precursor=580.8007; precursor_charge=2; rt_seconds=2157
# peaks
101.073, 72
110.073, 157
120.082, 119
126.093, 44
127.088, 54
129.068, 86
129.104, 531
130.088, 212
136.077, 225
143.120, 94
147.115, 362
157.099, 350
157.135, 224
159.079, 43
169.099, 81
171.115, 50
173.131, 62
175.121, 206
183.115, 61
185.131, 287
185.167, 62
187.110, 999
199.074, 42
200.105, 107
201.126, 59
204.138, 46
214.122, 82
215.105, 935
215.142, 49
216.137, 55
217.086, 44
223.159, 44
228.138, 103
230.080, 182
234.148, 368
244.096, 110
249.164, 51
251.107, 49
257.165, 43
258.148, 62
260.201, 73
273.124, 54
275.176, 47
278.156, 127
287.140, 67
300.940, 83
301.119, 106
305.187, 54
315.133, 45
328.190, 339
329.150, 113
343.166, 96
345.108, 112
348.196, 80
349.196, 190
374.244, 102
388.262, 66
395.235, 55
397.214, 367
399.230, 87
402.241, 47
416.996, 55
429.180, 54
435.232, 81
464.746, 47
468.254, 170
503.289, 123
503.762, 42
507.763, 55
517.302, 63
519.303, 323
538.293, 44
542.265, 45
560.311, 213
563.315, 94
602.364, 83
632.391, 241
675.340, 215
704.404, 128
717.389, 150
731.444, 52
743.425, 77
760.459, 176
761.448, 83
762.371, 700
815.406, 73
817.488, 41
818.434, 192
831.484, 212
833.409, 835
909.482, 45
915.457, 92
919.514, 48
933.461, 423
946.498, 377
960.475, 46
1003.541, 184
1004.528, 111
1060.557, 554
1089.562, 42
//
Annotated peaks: 147.115 (y1), 260.201 (y2), 374.244 (y3), 503.289 (y4), 560.311 (y5), 675.340 (y6), 762.371 (y7), 833.409 (y8), 946.498 (y9), 215.105 (b2), 328.190 (b3), 399.230 (b4), 129.104 (y1-H2O), 130.088 (y1-NH3), 815.406 (y8-H2O), 464.746 (y9-H2O²⁺), 468.254 (b5-H2O), 187.110 (a2), 301.119 (int. GEN)
Assignment: DVIASN[Deamidated]GENLK
Estimated confidence: 99%
Modifications: deamidation on N6 | Theoretical neutral mass: 1159.5721 Da | Error: +12.7 ppm | Intensity explained: 41% | Backbone bonds with an ion: 9 of 10

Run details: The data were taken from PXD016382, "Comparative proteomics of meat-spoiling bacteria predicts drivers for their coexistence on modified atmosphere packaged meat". Protein cleavage by trypsin. MS instrument: Q Exactive HF-X | fragmentation: HCD.